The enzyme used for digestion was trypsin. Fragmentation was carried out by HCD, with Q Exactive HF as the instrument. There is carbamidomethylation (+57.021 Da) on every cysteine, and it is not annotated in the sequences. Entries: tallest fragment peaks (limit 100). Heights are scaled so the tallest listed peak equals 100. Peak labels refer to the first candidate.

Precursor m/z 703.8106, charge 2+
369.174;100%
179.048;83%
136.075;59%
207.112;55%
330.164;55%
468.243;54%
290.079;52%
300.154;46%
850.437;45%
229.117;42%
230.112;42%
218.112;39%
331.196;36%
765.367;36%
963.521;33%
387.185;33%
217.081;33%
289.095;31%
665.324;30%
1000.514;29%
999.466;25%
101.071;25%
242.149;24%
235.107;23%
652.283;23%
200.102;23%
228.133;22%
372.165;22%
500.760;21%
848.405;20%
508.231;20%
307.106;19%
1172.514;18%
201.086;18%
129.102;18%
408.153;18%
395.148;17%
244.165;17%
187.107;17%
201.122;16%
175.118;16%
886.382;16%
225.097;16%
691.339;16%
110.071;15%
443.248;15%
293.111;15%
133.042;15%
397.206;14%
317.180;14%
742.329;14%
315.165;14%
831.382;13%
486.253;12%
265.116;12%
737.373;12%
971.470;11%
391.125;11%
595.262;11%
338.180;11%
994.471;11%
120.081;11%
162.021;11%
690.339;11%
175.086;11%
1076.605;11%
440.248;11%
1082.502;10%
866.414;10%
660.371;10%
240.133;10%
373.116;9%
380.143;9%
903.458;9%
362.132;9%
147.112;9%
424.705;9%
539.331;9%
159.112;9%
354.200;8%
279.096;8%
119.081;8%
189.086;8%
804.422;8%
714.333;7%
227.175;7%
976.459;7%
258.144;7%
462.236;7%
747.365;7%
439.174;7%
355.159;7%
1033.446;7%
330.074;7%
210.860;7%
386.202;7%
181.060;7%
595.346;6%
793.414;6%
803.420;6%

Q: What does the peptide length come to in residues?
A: The peptide is 12 residues long.

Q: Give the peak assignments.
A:
ion	m/z
immonium Q	101.071
immonium H	110.071
immonium C(cam)	133.042
immonium Y	136.075
y1	179.048
a2	207.112
b2	235.107
int LSG-18	240.133
int LSG	258.144
y2-18	289.095
y2-17	290.079
y2	307.106
int HLS	338.180
y3-17	391.125
int PCH	395.148
y3	408.153
int PCHL	508.231
int PCHLS	595.262
int PCHLSG	652.283
a6	714.333
b6	742.329
b8	886.382
a9	971.470
b9	999.466
b10-18	1082.502
y10	1172.514

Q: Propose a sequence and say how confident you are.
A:
  YAPCHLSGITQC [confident]

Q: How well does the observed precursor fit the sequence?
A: The calculated m/z equals 703.8132; accordingly, the error equals -3.7 ppm.

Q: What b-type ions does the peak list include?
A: b2, b6, b8 and b9.

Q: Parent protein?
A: Uncharacterized protein LOC116303311 (LOC116303311, A0A6P8INS9, Actinia tenebrosa), residues 58 to 69 (shared; other genes: 1).